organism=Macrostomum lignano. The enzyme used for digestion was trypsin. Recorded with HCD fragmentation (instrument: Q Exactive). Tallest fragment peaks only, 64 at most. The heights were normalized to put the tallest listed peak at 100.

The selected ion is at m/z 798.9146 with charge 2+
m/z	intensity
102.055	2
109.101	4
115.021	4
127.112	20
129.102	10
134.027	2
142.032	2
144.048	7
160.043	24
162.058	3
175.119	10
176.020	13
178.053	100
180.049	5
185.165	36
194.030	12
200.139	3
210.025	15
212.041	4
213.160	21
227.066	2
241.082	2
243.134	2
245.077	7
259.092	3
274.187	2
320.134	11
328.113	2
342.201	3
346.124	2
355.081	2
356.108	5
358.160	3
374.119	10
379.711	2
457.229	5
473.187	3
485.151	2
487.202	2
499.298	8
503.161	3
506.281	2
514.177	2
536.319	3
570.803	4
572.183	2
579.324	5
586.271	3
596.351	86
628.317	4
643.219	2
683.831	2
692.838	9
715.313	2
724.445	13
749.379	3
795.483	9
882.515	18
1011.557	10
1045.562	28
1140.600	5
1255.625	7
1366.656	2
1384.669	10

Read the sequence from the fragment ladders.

Given a precursor m/z of 798.9146 and a charge of 2+, the neutral mass equals 1595.815 Da.

y series, read from the C-terminus, beginning at water plus a proton (19.018):
y1 175.119: +156.101 = R
y2 274.187: +99.068 = V
y4 499.298: +225.111 = maybe P + Q; order not shown
y5 596.351: +97.053 = P
y6 724.445: +128.094 = K
y7 795.483: +71.038 = A
y8 882.515: +87.032 = S
y9 1011.557: +129.042 = E
y10 1140.600: +129.043 = E
y11 1255.625: +115.025 = D
y12 1384.669: +129.044 = E
Final y -> MH+: 212.15 = maybe L/I + V; order not shown

Series: b; read from: N-terminus; start: a proton (1.007):
b2 213.160: +212.153 = maybe L/I + V; order not shown
b3 342.201: +129.041 = E
b4 457.229: +115.028 = D
b5 586.271: +129.042 = E
b6 715.313: +129.042 = E

These singly charged ions give only part of the sequence: <212.153>EDEESAKP<225.111>VR.

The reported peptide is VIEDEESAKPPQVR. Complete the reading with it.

- VI: calculated 212.152, observed 212.153
- PQ: calculated 225.111, observed 225.111
Whole peptide: calculated 1595.816 Da, measured 1595.815.

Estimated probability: 0.99
Fragment assignments: immonium E at 102.055 | y1 at 175.119 | a2 at 185.165 | internal-AK at 200.139 | b2 at 213.160 | internal-ED-H2O at 227.066 | internal-EE-H2O at 241.082 | internal-IE at 243.134 | internal-ED at 245.077 | internal-EE at 259.092 | y2 at 274.187 | internal-EES-H2O at 328.113 | b3 at 342.201 | internal-EES at 346.124 | internal-EDE-H2O at 356.108 | internal-IED at 358.160 | internal-EDE at 374.119 | b4 at 457.229 | internal-IEDE at 487.202 | y4 at 499.298 | internal-EDEE at 503.161 | y9^2 at 506.281 | y10^2 at 570.803 | y5-NH3 at 579.324 | b5 at 586.271 | y5 at 596.351 | y11^2 at 628.317 | y12-H2O^2 at 683.831 | y12^2 at 692.838 | b6 at 715.313 | y6 at 724.445 | y13^2 at 749.379 | y7 at 795.483 | y8 at 882.515 | y9 at 1011.557 | y10 at 1140.600 | y11 at 1255.625 | y12-H2O at 1366.656 | y12 at 1384.669